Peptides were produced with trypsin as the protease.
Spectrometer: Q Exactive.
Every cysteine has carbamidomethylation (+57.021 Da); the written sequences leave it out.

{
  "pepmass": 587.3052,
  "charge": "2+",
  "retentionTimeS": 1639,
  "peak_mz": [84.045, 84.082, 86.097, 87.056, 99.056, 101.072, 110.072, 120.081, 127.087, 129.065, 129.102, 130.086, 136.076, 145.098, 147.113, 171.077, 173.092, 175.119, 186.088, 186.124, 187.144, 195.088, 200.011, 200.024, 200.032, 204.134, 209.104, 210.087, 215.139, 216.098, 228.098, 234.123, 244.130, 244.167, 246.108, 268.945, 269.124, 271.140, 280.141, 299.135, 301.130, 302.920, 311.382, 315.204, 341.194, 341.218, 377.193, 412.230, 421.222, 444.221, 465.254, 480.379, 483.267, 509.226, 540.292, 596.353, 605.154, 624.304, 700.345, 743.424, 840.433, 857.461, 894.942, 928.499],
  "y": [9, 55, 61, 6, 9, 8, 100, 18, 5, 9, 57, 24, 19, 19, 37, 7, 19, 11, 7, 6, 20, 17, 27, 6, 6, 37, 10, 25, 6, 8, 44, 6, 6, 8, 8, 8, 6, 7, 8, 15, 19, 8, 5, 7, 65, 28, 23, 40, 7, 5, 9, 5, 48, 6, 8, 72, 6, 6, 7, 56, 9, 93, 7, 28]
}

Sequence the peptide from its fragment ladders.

Precursor neutral mass is 1172.596 Da (m/z 587.3052, charge state 2+).

y series, reading in from the C-terminus, initial value water plus a proton (19.018):
y1 147.113: +128.095 = K
y2 204.134: +57.021 = G
y3 341.194: +137.060 = H
y4 412.230: +71.036 = A
y5 483.267: +71.037 = A
y6 596.353: +113.086 = L/I
y7 743.424: +147.071 = F
y8 857.461: +114.037 = N
y9 928.499: +71.038 = A
Delta mass, final y ion to intact peptide (MH+): 245.10 = unidentified residues

Putting the steps together: (245.10 Da)ANFLAAHGK. This is not a full sequence. L is written for L/I.

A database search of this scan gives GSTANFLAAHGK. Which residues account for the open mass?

245.10: GST, 245.101 by calculation
Whole peptide: calculated 1172.594 Da, measured 1172.596.

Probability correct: 0.99
Identified fragments:
84.082,immonium K-NH3
86.097,immonium L/I
87.056,immonium N
110.072,immonium H
120.081,immonium F
129.102,y1-H2O
130.086,y1-NH3
145.098,int. TA-CO
147.113,y1
173.092,int. TA
186.088,int. AN
186.124,y2-H2O
195.088,int. HG
204.134,y2
209.104,int. AH
228.098,b3-H2O
246.108,b3
280.141,int. AAH
299.135,b4-H2O
341.194,y3
412.230,y4
483.267,y5
596.353,y6
743.424,y7
840.433,y8-NH3
857.461,y8
928.499,y9